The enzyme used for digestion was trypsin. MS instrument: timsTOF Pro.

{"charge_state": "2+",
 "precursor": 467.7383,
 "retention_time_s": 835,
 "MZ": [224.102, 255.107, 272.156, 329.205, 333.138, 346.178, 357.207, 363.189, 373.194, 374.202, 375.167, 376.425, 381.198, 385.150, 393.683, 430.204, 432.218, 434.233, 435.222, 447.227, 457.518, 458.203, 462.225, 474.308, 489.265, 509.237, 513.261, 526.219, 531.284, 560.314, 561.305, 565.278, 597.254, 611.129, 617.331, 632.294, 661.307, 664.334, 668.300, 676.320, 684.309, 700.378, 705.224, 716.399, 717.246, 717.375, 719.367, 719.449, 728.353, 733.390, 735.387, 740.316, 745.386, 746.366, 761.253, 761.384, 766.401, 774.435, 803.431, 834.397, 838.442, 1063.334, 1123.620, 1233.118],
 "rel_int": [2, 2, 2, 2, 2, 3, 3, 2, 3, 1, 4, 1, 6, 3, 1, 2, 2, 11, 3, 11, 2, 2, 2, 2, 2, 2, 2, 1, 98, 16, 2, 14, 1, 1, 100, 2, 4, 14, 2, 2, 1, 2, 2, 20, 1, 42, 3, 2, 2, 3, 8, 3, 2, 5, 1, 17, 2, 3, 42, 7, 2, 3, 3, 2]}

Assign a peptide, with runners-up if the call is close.
MSVGITGNR, 0.99

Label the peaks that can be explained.
272.16 = internal GIT, 346.18 = y3, 375.17 = b4, 430.20 = y4-NH3, 447.23 = y4, 560.31 = y5, 617.33 = y6, 716.40 = y7, 803.43 = y8

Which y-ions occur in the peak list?
y3, y4, y5, y6, y7 and y8.

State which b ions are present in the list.
b4.

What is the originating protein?
Involucrin repeat protein (PDIGIT_LOCUS8167, A0A9W4XNM9), residues 695 to 703.

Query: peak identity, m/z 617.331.
The annotation at m/z 617.331 is y6, which stands for the last 6 residues (GITGNR), charge 1+.